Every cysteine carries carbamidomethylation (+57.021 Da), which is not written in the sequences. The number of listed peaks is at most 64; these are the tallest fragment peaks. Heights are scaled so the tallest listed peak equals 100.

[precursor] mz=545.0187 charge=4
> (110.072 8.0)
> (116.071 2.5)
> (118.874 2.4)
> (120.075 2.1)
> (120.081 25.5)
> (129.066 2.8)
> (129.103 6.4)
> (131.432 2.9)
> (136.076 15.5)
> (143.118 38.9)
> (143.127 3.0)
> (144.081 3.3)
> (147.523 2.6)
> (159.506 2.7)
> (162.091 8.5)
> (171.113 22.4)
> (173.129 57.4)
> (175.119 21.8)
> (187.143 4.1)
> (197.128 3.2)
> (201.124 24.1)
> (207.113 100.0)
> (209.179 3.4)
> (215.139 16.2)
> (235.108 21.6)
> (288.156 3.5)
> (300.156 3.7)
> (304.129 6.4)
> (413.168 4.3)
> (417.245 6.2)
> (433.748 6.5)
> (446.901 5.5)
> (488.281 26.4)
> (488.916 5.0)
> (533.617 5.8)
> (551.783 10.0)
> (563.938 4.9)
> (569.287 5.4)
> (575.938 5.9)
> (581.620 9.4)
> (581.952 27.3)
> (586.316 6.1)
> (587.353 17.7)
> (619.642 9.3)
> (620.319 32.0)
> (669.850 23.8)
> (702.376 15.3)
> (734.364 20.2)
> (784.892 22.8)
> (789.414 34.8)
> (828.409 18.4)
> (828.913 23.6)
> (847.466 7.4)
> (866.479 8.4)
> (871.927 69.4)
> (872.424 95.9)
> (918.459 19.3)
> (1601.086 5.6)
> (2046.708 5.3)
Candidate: SFSLSSTEVHMVRPGYSHR
Assignment confidence: very strong
Other contenders: nothing close
Mods: none | Chemical formula: C94H145N29O29S | Monoisotopic mass: 2176.0484 Da | Precursor error: -1.2 ppm | Matched intensity: 63% | Source protein: Protein associated with UVRAG as autophagy enhancer (RUBCNL, Q9H714) | Residues: 126-144 | Organism: Homo sapiens | Precursor neutral mass: 2176.046 Da
Fragment assignments:
207.113 → a2
872.424 → y15^2+ isotope
871.927 → y15^2+
173.129 → int(SL-CO)
620.319 → y10^2+
120.081 → Imm-F
201.124 → int(SL)
669.850 → y11^2+
828.913 → y14^2+ isotope
784.892 → y13^2+
175.119 → y1
235.108 → b2
734.364 → y12^2+
828.409 → y14^2+
136.076 → Imm-Y
551.783 → y9^2+
581.620 → y15^3+
110.072 → Imm-H
304.129 → b3-H2O
446.901 → y11^3+
288.156 → int(SLS)

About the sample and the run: Organism of origin: Homo sapiens. Which fragmentation method? HCD.